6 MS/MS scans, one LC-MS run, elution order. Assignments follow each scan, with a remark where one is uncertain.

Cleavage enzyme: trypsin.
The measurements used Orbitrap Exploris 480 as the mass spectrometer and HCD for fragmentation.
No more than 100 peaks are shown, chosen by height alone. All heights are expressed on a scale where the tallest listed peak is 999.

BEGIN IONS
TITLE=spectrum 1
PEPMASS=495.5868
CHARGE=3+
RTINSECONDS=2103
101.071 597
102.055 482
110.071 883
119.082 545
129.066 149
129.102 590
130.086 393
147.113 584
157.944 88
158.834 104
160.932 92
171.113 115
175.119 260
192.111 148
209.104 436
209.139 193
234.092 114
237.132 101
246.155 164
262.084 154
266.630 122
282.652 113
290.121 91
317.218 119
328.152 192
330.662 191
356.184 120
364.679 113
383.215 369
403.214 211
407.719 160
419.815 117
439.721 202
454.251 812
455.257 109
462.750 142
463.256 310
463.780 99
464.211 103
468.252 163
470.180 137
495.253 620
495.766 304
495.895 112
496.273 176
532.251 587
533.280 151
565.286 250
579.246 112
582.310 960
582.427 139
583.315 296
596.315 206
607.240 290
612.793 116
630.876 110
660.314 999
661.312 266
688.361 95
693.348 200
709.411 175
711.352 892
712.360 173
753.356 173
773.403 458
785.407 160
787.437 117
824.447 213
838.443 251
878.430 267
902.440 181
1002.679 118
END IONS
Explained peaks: y1 +R (175.119), y2 +A (246.155), y3 +H (383.215), y3²⁺ (192.111), y4 +A (454.251), y5 +Q (582.310), y6 +E (711.352), y6²⁺ (356.184), y7 +L (824.447), b3 +RM(ox)V (403.214), b4 +E (532.251), b4²⁺ (266.630), b5 +Q (660.314), b5²⁺ (330.662), b6 +L (773.403), b7 +E (902.440), y5-NH3 (565.286), y6-H2O (693.348), b5-CH4SO (596.315), b7-CH4SO (838.443), parent³⁺ (495.253), AH internal (209.104), Imm-Q (101.071), Imm-E (102.055), Imm-H (110.071), y4 13C (455.257), y5 13C (583.315), b5 13C (661.312), y6 13C (712.360)
Peptide call: RM(ox)VEQLEQAHAR with an M+1 precursor
Chance of being right: 99%
Calculated mass: 1482.7361 Da | Matched intensity: 59%

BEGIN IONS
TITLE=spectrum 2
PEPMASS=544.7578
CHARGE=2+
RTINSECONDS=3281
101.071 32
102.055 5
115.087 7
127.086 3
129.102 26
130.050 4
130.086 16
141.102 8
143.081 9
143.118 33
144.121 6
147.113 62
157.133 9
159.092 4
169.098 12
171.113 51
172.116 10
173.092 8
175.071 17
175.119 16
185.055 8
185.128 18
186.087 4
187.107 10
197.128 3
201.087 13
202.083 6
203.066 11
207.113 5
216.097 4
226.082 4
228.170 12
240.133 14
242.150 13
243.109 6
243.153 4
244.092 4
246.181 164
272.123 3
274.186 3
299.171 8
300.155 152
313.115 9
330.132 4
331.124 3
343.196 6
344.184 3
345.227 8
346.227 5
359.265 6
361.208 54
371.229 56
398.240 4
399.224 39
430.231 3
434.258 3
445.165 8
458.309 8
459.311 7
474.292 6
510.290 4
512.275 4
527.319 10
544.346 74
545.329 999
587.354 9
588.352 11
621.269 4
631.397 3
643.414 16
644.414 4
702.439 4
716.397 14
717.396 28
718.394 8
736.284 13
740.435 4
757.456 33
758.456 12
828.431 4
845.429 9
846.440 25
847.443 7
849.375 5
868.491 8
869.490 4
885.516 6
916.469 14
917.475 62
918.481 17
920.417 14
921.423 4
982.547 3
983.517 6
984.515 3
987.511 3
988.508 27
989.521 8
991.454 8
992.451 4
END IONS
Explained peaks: y1 +R (175.119), y5 (621.269), y6 +D (736.284), y7 +I (849.375), y8 +A (920.417), y9 +A (991.454), b2 +PA (169.098), b3 +A (240.133), a2 (141.102), Imm-E (102.055), y8 13C (921.423), y9 13C (992.451)
Peptide call: PAAIDMAEDR
Chance of being right: 65%
Competing matches: none of these (35%)

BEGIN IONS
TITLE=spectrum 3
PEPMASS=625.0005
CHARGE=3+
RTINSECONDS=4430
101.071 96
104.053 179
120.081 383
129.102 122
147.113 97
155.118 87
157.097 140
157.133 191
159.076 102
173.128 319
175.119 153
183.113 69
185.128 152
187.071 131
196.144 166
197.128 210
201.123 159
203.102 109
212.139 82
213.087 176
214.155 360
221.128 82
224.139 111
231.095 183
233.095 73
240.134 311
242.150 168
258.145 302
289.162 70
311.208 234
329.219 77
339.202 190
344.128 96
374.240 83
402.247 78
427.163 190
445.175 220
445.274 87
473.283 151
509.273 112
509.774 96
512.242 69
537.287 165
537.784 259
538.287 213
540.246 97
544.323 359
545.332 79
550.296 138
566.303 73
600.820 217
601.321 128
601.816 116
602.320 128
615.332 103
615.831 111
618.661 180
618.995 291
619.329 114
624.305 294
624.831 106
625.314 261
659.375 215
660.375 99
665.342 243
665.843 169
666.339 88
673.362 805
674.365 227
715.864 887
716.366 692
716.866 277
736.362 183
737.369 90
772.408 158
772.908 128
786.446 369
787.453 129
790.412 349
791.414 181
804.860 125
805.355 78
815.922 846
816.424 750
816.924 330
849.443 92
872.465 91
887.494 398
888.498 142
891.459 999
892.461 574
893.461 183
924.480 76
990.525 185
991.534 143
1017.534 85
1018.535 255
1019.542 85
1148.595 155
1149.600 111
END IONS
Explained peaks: y1 +R (175.119), y9²⁺ (550.296), y10²⁺ +T (600.820), y11²⁺ +E (665.342), y12²⁺ +T (715.864), y13²⁺ +I (772.408), y14²⁺ +S (815.922), y15²⁺ +L (872.465), b2 +QL (242.150), b15²⁺ (849.443), b2-H2O (224.139), a1 (101.071), a2 (214.155), parent-H2O³⁺ (618.661), parent-NH3³⁺ (618.995), y10²⁺ 13C (601.321), parent-NH3³⁺ 13C (619.329), y11²⁺ 13C (665.843), y12²⁺ 13C (716.366), y12²⁺ 13C2 (716.866), y13²⁺ 13C (772.908), y14²⁺ 13C (816.424), y14²⁺ 13C2 (816.924)
Peptide call: QLSITETPSLVEENRR with an M+1 precursor
Chance of being right: 99%
Calculated mass: 1870.9749 Da | Matched intensity: 32% | From protein: Type I restriction enzyme endonuclease subunit (hsdRp11, Q1M6T7) | Organism: Rhizobium johnstonii

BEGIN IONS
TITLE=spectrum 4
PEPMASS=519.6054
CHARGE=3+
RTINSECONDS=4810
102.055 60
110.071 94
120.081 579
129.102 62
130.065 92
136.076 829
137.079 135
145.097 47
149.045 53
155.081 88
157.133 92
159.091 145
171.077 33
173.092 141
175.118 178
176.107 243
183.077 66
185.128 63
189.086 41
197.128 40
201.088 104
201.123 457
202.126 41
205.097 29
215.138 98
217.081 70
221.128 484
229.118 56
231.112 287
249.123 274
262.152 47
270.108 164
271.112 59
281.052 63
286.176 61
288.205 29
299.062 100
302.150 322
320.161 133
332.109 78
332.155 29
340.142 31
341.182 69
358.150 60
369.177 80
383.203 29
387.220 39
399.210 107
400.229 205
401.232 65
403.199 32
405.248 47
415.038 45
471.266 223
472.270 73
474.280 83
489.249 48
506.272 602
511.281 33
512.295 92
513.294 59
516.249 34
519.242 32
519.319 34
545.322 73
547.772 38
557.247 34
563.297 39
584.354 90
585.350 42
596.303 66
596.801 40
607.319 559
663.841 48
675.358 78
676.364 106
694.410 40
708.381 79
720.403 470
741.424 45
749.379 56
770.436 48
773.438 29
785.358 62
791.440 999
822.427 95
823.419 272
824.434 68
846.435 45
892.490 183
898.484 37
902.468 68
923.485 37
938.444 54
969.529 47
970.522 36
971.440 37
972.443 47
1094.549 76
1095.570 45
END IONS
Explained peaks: y1 +R (175.118), y3 +PQ (400.229), y4 +A (471.266), y5 +L (584.354), y6 +W (770.436), y7 +Q (898.484), y8 +A (969.529), y11²⁺ +GYH (663.841), b2 +DL (229.118), b7 (785.358), b8 +W (971.440), y3-NH3 (383.203), a2 (201.123), GYH internal (358.150), Imm-H (110.071), Imm-Y (136.076), Imm-W (159.091), Imm-Y 13C (137.079), a2 13C (202.126), y3 13C (401.232), y4 13C (472.270), b8 13C (972.443)
Peptide call: DLGYHAQWLAPQR with an M+2 precursor
Chance of being right: 85%
Competing matches: none of these (15%)
Calculated mass: 1553.7739 Da | Matched intensity: 24%

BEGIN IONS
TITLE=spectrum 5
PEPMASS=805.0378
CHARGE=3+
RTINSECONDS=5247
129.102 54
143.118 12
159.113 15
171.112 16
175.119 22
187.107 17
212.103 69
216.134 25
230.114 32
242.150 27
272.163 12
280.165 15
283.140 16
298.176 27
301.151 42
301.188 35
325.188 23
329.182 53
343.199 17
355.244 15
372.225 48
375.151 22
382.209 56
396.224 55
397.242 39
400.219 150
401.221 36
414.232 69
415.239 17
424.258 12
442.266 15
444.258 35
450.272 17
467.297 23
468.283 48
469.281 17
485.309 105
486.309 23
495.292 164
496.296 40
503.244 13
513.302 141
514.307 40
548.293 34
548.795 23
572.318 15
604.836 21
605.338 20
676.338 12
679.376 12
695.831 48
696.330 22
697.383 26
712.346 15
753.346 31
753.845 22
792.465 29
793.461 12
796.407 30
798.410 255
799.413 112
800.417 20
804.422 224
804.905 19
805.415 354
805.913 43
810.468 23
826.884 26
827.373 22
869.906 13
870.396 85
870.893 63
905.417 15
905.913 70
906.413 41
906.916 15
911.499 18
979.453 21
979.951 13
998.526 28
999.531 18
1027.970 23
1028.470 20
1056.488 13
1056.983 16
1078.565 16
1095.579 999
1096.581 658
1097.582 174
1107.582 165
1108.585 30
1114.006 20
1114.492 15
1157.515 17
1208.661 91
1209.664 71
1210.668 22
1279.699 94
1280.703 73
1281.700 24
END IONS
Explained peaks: y1 +R (175.119), y5 (676.338), y12²⁺ (695.831), y13²⁺ +N(deam) (753.346), y14²⁺ +F (826.884), y15²⁺ +S (870.396), y16²⁺ +A (905.913), y17²⁺ +F (979.453), y18²⁺ +P (1027.970), y19²⁺ +G (1056.488), y20²⁺ +D (1114.006), y21²⁺ +S (1157.515), b2 +VS (187.107), a2 (159.113), y12²⁺ 13C (696.330), y13²⁺ 13C (753.845), y15²⁺ 13C (870.893), y16²⁺ 13C (906.413), y16²⁺ 13C2 (906.916), y17²⁺ 13C (979.951), y18²⁺ 13C (1028.470), y19²⁺ 13C (1056.983)
Peptide call: VSDGPFASFN(deam)GTVQDVDEERSR
Chance of being right: 90%
Calculated mass: 2412.0830 Da | Matched intensity: 10%

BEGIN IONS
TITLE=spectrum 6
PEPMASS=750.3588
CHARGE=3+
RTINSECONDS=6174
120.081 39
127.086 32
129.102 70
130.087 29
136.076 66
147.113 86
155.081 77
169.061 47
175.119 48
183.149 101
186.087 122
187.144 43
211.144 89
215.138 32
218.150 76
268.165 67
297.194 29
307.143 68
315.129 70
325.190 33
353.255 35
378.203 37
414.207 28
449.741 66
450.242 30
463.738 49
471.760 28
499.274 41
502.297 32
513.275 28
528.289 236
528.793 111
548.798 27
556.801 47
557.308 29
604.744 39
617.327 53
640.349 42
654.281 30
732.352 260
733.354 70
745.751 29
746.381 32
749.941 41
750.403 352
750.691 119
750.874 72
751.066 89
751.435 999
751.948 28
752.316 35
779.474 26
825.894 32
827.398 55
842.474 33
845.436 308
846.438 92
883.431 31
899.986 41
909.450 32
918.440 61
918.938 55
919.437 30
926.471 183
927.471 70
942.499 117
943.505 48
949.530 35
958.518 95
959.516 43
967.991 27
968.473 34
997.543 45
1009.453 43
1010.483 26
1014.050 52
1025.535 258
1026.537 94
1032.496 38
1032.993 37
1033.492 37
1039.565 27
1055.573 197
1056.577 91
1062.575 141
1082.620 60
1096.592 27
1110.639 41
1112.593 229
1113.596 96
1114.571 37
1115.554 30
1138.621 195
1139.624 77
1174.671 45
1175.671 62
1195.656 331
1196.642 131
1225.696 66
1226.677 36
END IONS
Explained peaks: y1 +R (175.119), y7 (746.381), y9 +PV (942.499), y18²⁺ (918.440), y20²⁺ +EV (1032.496), b2 +GQ (186.087), b3 +E (315.129), b2-NH3 (169.061), y18²⁺ 13C (918.938), y18²⁺ 13C2 (919.437), y9 13C (943.505), y20²⁺ 13C (1032.993), y20²⁺ 13C2 (1033.492)
Peptide call: GQEVADTGAPIMVPVGNETLGR with a potassium ion in place of a proton (+37.956 Da); the site is not settled
Chance of being right: 40%
Competing matches: none of these (60%)